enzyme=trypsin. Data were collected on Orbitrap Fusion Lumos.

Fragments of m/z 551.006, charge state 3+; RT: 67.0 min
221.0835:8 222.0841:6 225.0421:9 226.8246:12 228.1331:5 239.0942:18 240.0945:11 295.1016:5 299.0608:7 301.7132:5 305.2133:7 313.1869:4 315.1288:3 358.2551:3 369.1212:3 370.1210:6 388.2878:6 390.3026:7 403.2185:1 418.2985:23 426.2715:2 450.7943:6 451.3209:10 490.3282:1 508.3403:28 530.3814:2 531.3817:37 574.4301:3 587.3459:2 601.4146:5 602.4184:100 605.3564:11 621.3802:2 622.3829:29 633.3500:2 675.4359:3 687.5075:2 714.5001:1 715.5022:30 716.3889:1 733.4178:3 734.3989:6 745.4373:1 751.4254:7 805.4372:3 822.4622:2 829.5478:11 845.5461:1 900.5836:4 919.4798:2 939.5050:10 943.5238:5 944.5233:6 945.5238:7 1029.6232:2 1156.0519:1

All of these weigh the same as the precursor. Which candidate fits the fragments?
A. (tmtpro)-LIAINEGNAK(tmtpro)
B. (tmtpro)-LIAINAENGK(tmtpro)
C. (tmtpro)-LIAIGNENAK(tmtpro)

B, i.e. (tmtpro)-LIAINAENGK(tmtpro). Matched b and y ions stand at 7 for A, 12 for B and 5 for C.

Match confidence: 99%
Explained peaks: 451.3209 = y1+; 508.3403 = y2+; 622.3829 = y3+; 751.4254 = y4+; 822.4622 = y5+; 418.2985 = b1+; 531.3817 = b2+; 602.4184 = b3+; 715.5022 = b4+; 829.5478 = b5+; 900.5836 = b6+; 1029.6232 = b7+; 490.3282 = y2-H2O+; 605.3564 = y3-NH3+; 733.4178 = y4-H2O+; 734.3989 = y4-NH3+; 805.4372 = y5-NH3+; 403.2185 = y5-NH3++; 919.4798 = y6-NH3+; 390.3026 = a1+; 687.5075 = a4+; 228.1331 = internal-IN; 315.1288 = internal-NAE; 305.2133 = cleaved tag